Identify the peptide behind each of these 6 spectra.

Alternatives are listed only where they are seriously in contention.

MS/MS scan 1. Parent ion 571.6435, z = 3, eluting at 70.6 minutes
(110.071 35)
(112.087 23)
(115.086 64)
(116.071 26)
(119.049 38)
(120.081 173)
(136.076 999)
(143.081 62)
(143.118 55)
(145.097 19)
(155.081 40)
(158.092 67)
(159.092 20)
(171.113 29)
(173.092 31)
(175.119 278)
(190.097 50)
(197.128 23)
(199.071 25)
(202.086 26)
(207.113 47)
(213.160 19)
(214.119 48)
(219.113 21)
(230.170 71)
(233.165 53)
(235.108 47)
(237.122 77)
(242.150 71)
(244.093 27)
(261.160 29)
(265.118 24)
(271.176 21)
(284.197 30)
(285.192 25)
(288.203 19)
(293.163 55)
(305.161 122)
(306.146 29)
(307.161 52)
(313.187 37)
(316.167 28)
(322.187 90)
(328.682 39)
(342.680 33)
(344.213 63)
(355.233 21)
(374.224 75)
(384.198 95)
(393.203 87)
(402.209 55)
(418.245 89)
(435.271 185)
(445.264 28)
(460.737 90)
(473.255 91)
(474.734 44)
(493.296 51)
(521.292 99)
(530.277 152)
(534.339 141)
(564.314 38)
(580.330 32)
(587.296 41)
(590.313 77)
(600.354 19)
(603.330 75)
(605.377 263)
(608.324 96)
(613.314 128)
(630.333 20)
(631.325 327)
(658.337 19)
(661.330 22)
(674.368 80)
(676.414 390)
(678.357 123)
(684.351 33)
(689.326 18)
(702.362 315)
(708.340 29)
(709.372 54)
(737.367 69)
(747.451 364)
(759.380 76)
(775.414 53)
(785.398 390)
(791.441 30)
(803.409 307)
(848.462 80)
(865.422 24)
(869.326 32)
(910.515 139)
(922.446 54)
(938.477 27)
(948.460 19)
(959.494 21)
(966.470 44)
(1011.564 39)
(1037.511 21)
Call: (+229.16)-NEGTATYAAAVLFR 0.99
Theoretical neutral mass: 1711.9096 Da; Matched intensity: 75%; Residues the ladder does not order: none
What each peak is: 112.087 Imm-R-NH3; 115.086 internal-AA-CO; 120.081 Imm-F; 136.076 Imm-Y; 143.081 internal-AA; 143.118 internal-AV-CO; 145.097 internal-TA-CO; 155.081 internal-TA-H2O; 158.092 y1-NH3; 171.113 internal-AV; 173.092 internal-TA; 175.119 y1; 207.113 internal-YA-CO; 213.160 internal-VL; 214.119 internal-AAA; 230.170 cleaved tag; 233.165 internal-LF-CO; 235.108 internal-YA; 237.122 internal-TY-CO; 242.150 internal-AAV; 261.160 internal-LF; 265.118 internal-TY; 284.197 internal-AVL; 305.161 y2-NH3; 306.146 internal-YAA; 313.187 internal-AAAV; 322.187 y2; 344.213 b1; 355.233 internal-AAVL; 418.245 y3-NH3; 435.271 y3; 445.264 a2; 473.255 b2; 530.277 b3; 534.339 y4; 603.330 a4; 605.377 y5; 613.314 b4-H2O; 631.325 b4; 674.368 a5; 676.414 y6; 684.351 b5-H2O; 702.362 b5; 747.451 y7; 775.414 a6; 785.398 b6-H2O; 803.409 b6; 910.515 y8; 938.477 a7; 948.460 b7-H2O; 966.470 b7; 1011.564 y9; 1037.511 b8

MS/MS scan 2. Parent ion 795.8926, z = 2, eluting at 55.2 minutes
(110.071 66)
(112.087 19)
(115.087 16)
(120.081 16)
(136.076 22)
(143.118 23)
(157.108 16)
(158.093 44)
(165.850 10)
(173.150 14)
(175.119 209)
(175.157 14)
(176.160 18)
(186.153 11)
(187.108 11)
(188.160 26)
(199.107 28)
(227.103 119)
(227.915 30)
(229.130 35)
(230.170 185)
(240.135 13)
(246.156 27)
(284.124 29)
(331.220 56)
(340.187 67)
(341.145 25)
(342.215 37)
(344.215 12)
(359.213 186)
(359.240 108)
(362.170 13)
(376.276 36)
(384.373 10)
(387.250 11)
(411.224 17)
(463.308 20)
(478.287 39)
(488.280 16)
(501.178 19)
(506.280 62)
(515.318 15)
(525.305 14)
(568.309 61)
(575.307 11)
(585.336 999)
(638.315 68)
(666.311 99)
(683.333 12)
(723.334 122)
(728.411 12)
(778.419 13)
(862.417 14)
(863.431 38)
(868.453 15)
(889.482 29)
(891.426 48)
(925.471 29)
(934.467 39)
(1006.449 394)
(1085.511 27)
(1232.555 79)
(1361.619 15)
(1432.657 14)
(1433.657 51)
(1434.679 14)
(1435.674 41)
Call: (+229.16)-EFC(+57.02)GPADPEIAR 0.99
Theoretical neutral mass: 1589.7711 Da; Matched intensity: 83%; Residues the ladder does not order: P5-A6
What each peak is: 112.087 Imm-R-NH3; 120.081 Imm-F; 157.108 y1-H2O; 158.093 y1-NH3; 175.119 y1; 199.107 internal-PE-CO; 227.103 internal-PE; 229.130 y2-NH3; 230.170 cleaved tag; 246.156 y2; 284.124 internal-PAD; 331.220 a1; 340.187 internal-PEI; 341.145 internal-GPAD; 342.215 y3-NH3; 359.213 b1; 359.240 y3; 411.224 internal-PEIA; 478.287 a2; 488.280 y4; 506.280 b2; 568.309 y5-NH3; 585.336 y5; 638.315 a3; 666.311 b3; 683.333 y6-NH3; 723.334 b4; 863.431 a6; 868.453 y8; 891.426 b6; 925.471 y9; 1006.449 b7; 1085.511 y10; 1232.555 b9

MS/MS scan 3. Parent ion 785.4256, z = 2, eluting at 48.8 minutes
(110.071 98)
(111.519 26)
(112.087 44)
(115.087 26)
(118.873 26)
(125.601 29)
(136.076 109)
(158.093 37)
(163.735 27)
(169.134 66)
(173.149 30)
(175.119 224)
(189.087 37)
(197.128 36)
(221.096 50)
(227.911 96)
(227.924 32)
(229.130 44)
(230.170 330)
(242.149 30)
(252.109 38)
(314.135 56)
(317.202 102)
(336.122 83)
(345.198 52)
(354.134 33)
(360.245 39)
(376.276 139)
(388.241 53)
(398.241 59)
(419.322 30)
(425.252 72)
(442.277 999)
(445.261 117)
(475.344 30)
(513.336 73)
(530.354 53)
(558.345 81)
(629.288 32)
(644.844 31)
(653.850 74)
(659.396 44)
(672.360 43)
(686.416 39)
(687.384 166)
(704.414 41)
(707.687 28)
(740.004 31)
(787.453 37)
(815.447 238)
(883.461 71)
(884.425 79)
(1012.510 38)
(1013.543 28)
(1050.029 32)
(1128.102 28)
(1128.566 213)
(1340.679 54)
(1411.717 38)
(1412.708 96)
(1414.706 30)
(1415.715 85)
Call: (+229.16)-SAGLEQPTDPVAR 0.99
Theoretical neutral mass: 1568.8361 Da; Matched intensity: 63%; Residues the ladder does not order: P7-T8, P10-A12
What each peak is: 112.087 Imm-R-NH3; 158.093 y1-NH3; 169.134 internal-PV-CO; 175.119 y1; 197.128 internal-PV; 229.130 y2-NH3; 230.170 cleaved tag; 242.149 internal-AGL; 314.135 internal-PTD; 317.202 b1; 360.245 a2; 388.241 b2; 425.252 y4-NH3; 442.277 y4; 445.261 b3; 530.354 a4; 558.345 b4; 659.396 a5; 687.384 b5; 787.453 a6; 815.447 b6; 883.461 y8; 1012.510 y9; 1013.543 b8; 1128.566 b9

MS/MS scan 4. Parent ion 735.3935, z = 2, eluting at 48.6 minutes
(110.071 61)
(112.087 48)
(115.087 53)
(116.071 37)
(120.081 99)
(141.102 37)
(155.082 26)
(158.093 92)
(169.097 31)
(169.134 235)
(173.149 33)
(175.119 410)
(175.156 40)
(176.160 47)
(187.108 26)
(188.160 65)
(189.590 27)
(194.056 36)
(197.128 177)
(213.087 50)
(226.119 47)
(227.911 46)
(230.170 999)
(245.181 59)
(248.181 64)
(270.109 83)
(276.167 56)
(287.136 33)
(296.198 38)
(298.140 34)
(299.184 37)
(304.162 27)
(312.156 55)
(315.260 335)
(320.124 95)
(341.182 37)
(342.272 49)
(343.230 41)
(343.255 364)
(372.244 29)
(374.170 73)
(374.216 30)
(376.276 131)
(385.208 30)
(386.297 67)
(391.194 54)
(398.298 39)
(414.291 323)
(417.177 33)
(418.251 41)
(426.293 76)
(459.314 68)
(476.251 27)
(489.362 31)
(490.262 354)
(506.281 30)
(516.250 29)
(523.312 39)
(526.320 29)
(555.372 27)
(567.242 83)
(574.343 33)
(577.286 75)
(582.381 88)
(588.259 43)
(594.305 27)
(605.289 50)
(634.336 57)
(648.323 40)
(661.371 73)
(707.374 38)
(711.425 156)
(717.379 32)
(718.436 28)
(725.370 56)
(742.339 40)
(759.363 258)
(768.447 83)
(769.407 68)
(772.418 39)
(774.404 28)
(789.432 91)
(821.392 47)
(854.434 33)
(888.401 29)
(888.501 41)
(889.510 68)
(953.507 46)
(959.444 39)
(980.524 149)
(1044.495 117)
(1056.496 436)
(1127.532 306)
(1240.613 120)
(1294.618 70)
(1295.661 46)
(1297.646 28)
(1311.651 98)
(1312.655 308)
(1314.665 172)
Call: (+229.16)-IAPAEGPDVSER 0.99
Theoretical neutral mass: 1468.7725 Da; Matched intensity: 57%; Residues the ladder does not order: none
What each peak is: 112.087 Imm-R-NH3; 141.102 internal-AP-CO; 155.082 internal-GP; 158.093 y1-NH3; 169.097 internal-AP; 175.119 y1; 187.108 internal-VS; 213.087 internal-PD; 230.170 cleaved tag; 270.109 internal-GPD; 287.136 y2-NH3; 298.140 internal-PAE; 304.162 y2; 312.156 internal-PDV; 315.260 a1; 343.255 b1; 374.170 y3-NH3; 386.297 a2; 391.194 y3; 414.291 b2; 490.262 y4; 567.242 internal-PAEGPD; 582.381 b4; 588.259 y5-NH3; 605.289 y5; 711.425 b5; 742.339 y7-NH3; 759.363 y7; 768.447 b6; 888.401 y8; 959.444 y9; 980.524 b8; 1056.496 y10; 1127.532 y11; 1295.661 b11

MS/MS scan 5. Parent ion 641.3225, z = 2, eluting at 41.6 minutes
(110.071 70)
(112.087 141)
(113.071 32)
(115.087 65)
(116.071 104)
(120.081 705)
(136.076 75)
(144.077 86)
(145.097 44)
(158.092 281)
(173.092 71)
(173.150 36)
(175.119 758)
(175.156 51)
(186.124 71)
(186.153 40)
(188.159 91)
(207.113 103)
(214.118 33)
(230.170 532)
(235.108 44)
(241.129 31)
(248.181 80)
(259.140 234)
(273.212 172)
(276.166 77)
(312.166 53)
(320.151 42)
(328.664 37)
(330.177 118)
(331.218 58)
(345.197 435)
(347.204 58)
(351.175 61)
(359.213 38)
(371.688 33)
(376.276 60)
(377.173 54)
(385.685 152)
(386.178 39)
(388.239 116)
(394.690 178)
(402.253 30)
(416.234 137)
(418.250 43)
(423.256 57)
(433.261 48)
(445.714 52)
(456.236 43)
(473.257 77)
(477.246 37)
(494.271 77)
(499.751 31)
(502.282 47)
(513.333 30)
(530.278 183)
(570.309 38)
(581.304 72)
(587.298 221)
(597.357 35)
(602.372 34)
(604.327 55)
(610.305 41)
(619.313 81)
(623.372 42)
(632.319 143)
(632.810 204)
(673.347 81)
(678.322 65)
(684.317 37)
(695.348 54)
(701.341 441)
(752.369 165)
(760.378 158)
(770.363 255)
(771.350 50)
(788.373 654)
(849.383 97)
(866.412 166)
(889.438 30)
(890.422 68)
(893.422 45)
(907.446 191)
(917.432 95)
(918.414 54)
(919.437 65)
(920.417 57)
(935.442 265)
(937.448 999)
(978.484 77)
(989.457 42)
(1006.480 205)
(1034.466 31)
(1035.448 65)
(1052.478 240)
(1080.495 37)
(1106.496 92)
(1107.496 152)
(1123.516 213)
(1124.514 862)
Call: (+229.16)-DANGNSFATR 0.99
Theoretical neutral mass: 1280.6312 Da; Matched intensity: 67%; Residues the ladder does not order: none
What each peak is: 112.087 Imm-R-NH3; 120.081 Imm-F; 145.097 internal-AT-CO; 158.092 y1-NH3; 173.092 internal-AT; 175.119 y1; 207.113 internal-SF-CO; 230.170 cleaved tag; 235.108 internal-SF; 259.140 y2-NH3; 276.166 y2; 330.177 y3-NH3; 345.197 b1; 347.204 y3; 388.239 a2; 416.234 b2; 477.246 y4-NH3; 494.271 y4; 502.282 a3; 530.278 b3; 581.304 y5; 587.298 b4; 632.319 precursor-H2O²⁺; 632.810 precursor-NH3²⁺; 673.347 a5; 678.322 y6-NH3; 684.317 b5-NH3; 695.348 y6; 701.341 b5; 752.369 y7; 760.378 a6; 770.363 b6-H2O; 771.350 b6-NH3; 788.373 b6; 849.383 y8-NH3; 866.412 y8; 907.446 a7; 917.432 b7-H2O; 918.414 b7-NH3; 919.437 y9-H2O; 920.417 y9-NH3; 935.442 b7; 937.448 y9; 978.484 a8; 989.457 b8-NH3; 1006.480 b8

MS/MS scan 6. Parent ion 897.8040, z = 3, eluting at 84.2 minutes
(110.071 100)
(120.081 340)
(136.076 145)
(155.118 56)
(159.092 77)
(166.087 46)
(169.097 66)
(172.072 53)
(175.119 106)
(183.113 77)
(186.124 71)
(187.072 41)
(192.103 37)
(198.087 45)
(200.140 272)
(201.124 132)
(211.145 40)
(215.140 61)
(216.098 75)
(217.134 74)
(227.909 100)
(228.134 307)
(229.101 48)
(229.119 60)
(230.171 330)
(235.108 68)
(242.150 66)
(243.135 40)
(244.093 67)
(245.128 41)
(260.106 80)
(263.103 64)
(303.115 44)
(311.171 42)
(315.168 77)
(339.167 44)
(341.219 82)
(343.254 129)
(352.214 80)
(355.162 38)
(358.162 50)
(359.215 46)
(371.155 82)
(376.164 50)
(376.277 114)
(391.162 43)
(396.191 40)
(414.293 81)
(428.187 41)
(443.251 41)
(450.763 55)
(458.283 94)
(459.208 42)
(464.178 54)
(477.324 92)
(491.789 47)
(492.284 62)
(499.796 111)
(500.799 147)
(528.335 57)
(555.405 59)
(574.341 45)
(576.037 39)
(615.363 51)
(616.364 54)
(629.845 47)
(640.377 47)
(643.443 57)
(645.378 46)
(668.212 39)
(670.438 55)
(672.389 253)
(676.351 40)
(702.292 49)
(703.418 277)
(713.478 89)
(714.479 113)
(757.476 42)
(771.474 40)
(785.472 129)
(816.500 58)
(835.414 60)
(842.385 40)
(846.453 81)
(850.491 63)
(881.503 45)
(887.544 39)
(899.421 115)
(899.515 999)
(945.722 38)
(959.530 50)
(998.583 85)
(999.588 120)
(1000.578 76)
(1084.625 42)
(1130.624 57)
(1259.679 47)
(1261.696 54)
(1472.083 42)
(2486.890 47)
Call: (+229.16)-LANSGINVMQVADLQSINISGNGF 0.90
Theoretical neutral mass: 2690.3901 Da; Matched intensity: 32%; Residues the ladder does not order: M9-G23
What each peak is: 120.081 Imm-F; 166.087 y1; 230.171 cleaved tag; 315.168 internal-SIN; 341.219 internal-INI; 343.254 b1; 376.164 y4-H2O; 414.293 b2; 464.178 y5-NH3; 528.335 b3; 615.363 b4; 672.389 b5; 757.476 a6; 785.472 b6; 881.503 b7-H2O; 899.515 b7; 998.583 b8

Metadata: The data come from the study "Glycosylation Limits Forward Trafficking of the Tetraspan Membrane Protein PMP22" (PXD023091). The analysed material came from Homo sapiens. The study asks how N-glycosylation and ER quality control factors limit plasma membrane trafficking of PMP22 and its Charcot-Marie-Tooth disease variants. Myc-tagged wild type, glycosylation-deficient N41Q and unstable L16P PMP22 were expressed in HEK293 cells and co-immunoprecipitated with anti-myc beads; interacting proteins were quantified by TMT 6-plex against mock (untagged) controls. Sample conditions: strain: HEK293; material: cell lysate; treatment: anti-myc co-immunoprecipitation (PMP22 bait); extract: anti-myc immunoprecipitate; method: TMT 6-plex, MudPIT LC-MS/MS. Digestion protease: trypsin. Fragmentation was carried out by HCD.